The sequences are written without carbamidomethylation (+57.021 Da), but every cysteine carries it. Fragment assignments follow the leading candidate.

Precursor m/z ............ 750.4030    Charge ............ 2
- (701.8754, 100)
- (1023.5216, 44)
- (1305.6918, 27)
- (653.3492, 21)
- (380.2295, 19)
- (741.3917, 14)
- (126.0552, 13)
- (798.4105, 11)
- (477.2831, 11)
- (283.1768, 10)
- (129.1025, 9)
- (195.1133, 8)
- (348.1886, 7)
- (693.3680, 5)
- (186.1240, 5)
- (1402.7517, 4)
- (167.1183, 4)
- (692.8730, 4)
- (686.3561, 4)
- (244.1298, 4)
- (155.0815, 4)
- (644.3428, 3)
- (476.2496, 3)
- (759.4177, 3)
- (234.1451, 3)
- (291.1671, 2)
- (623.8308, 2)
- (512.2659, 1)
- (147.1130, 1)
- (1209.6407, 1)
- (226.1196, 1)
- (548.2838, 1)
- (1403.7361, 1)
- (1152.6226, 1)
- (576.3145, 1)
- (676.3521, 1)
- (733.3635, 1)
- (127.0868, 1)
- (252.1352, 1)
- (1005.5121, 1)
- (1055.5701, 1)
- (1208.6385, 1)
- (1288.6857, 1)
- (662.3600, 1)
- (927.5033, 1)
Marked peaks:
- y15(2+), 701.8754
- y11, 1023.5216
- y14, 1305.6918
- y14(2+), 653.3492
- int PPGK, 380.2295
- y8, 741.3917
- y9, 798.4105
- b5, 477.2831
- int PGK, 283.1768
- y1-18, 129.1025
- b2, 195.1133
- y4, 348.1886
- y15-17(2+), 693.3680
- int GK, 186.1240
- y15, 1402.7517
- a2, 167.1183
- y15-18(2+), 692.8730
- int PG, 155.0815
- y7, 644.3428
- y5, 476.2496
- b8, 759.4177
- y2, 234.1451
- y3, 291.1671
- y11(2+), 512.2659
- y1, 147.1130
- b13, 1209.6407
- int PQ, 226.1196
- int PQGPPA, 548.2838
- b12, 1152.6226
- y12(2+), 576.3145
- int PG-28, 127.0868
- int PPG, 252.1352
- y11-18, 1005.5121
- y13, 1208.6385
Assignment: PPPGKPQGPPAQGGSK, almost certain
Modified residues: none
Elemental formula: C66H106N20O20
Calculated mass: 1498.7892 Da
Error: +1.5 ppm
Protein match: Basic salivary proline-rich protein 1 (PRB1, P04280)
Observed mass: 1498.791 Da
Residues the ladder does not order: P6-Q7, P10-A11

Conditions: Source species: Homo sapiens. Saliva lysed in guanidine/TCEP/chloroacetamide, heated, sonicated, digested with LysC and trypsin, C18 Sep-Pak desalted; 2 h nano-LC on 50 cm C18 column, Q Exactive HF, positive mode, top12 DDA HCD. MS2 fragmentation method: HCD.